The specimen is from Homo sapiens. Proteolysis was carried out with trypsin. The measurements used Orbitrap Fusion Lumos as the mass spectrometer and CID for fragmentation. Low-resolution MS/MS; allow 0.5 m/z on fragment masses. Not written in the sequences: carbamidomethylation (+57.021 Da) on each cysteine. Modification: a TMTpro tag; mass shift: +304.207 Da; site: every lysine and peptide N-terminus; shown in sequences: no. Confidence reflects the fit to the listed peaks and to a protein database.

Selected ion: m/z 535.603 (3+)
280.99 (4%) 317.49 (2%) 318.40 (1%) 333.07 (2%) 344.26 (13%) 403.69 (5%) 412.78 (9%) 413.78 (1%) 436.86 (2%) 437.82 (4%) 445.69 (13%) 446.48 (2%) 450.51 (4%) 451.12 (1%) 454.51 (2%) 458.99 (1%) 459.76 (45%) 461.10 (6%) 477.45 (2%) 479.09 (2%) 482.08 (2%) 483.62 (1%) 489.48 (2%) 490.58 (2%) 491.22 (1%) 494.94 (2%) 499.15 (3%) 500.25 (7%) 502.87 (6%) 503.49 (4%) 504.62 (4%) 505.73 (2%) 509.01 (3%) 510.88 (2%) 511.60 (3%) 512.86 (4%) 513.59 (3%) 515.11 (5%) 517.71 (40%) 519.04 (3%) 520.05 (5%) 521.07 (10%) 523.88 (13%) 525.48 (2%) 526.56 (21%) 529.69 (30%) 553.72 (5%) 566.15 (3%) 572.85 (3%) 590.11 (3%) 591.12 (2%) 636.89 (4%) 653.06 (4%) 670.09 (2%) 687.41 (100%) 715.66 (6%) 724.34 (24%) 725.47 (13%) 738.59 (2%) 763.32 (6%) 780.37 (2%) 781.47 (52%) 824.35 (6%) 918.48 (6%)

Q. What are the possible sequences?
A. SSSSQHPEQTGR
How sure: near certain

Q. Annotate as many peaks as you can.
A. 344.26 (y6++), 412.78 (y7++), 459.76 (b6++), 529.69 (p-H2O+++), 572.85 (b8++), 636.89 (b9++), 687.41 (y6+ or b10++), 781.47 (b5+), 824.35 (y7+), 918.48 (b6+)

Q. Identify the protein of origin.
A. Protein PRRC2B (PRRC2B, Q5JSZ5), residues 924 to 935.